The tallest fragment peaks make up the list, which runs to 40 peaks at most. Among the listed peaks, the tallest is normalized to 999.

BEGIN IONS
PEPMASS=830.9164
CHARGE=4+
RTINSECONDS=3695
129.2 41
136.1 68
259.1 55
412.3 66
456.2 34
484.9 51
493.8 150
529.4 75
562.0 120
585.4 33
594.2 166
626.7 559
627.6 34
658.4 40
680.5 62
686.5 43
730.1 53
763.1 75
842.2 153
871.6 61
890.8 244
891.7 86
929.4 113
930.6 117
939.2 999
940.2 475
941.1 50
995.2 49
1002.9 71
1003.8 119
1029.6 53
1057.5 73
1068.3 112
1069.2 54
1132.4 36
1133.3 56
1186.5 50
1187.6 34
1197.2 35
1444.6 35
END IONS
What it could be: {"RGGGGSGGGGTQGAEEEPPPPLQAVLVADSFNRR": 0.90}
PTMs: none; Explained intensity: 62%; Taxon: Mus musculus; Measured neutral mass: 3319.636 Da
Ions assigned:
129.2,a1
136.1,b3 2+
493.8,b13 2+
594.2,b15 2+
626.7,y17 3+
658.4,b16 2+
842.2,y15 2+
890.8,y16 2+
929.4,b12
939.2,y17 2+
1003.8,y18 2+
1057.5,b14
1068.3,y19 2+
1186.5,b15
1187.6,b15 13C
1444.6,b17

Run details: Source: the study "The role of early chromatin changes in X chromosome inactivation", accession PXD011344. The origin of the sample is Mus musculus. Nuclear extracts, anti-FLAG M2 magnetic bead IP, on-bead trypsin/LysC digestion, C18 StageTip desalting; nano-LC on 50 cm C18 column, 100 min gradient, Orbitrap Fusion with HCD fragmentation and ion trap MS2; label-free quantification. Experimental condition: strain: TX1072 female embryonic stem cell line or derived clone; material: embryonic stem cell nuclear extract; extract: anti-FLAG immunoprecipitation, on-bead digest. The enzyme used for digestion was trypsin. Instrument = Orbitrap Fusion; fragmentation = HCD. Fragments were measured at unit resolution, so match them within 0.5 m/z.